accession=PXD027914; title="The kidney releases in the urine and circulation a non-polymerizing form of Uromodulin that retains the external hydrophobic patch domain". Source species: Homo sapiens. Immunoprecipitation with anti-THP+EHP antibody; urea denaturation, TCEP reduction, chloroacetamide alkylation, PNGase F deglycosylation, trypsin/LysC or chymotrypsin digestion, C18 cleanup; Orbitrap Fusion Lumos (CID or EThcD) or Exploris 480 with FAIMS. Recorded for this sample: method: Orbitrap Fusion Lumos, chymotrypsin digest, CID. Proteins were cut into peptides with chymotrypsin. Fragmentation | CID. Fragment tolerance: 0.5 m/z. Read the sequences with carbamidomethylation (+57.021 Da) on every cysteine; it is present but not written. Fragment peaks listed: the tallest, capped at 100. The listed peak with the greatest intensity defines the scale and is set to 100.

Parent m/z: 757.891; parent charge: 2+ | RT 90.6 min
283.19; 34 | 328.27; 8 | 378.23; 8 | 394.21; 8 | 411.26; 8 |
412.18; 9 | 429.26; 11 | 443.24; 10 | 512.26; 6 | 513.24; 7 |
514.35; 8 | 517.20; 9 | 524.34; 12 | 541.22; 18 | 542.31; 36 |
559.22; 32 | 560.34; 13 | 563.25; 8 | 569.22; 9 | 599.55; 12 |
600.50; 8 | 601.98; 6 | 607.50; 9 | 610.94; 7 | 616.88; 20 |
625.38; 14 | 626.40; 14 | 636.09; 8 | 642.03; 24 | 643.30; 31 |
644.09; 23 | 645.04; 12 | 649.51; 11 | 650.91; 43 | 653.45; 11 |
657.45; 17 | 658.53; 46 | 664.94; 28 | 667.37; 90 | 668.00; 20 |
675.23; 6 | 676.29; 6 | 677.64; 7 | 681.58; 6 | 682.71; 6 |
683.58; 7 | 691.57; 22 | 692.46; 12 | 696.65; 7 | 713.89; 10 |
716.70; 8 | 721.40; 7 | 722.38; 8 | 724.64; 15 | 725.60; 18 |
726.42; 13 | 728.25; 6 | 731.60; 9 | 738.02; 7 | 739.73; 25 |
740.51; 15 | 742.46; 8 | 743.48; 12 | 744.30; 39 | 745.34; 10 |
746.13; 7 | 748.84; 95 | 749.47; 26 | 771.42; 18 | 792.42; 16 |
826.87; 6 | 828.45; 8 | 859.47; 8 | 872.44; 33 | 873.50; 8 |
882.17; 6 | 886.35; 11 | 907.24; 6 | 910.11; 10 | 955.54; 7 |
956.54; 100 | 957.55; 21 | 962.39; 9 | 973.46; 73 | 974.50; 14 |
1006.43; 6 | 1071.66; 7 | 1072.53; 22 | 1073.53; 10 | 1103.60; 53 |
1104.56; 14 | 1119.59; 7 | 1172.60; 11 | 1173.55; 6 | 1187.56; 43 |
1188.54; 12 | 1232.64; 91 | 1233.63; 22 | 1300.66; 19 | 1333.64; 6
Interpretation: TLIDVTKGQFETY
Probability: 0.99
Next best: none
Formula: C69H107N15O23
Monoisotopic mass: 1513.7664 Da
Share of listed intensity explained: 60%
Backbone bonds with an ion: 11 of 12
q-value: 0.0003
Protein: Acid ceramidase (ASAH1, Q13510)
Location: 372-384
Organism: Homo sapiens
Order not fixed by the main ion series: T1-L2
Marked peaks: 283.19 -> y2, 412.18 -> y3, 559.22 -> y4, 744.30 -> y6, 872.44 -> y7, 973.46 -> y8, 1072.53 -> y9, 1187.56 -> y10, 1300.66 -> y11, 650.91 -> y11^2+, 328.27 -> b3, 443.24 -> b4, 542.31 -> b5, 643.30 -> b6, 771.42 -> b7, 828.45 -> b8, 956.54 -> b9, 1103.60 -> b10, 1232.64 -> b11, 1333.64 -> b12, 667.37 -> b12^2+, 541.22 -> y4-H2O, 955.54 -> y8-H2O, 524.34 -> b5-H2O, 625.38 -> b6-H2O, 514.35 -> a5, 743.48 -> a7, 748.84 -> parent-H2O^2+, 560.34 -> y4 M+1, 745.34 -> y6 M+1, 873.50 -> y7 M+1, 957.55 -> b9 M+1, 974.50 -> y8 M+1, 1073.53 -> y9 M+1, 1104.56 -> b10 M+1, 1188.54 -> y10 M+1, 1233.63 -> b11 M+1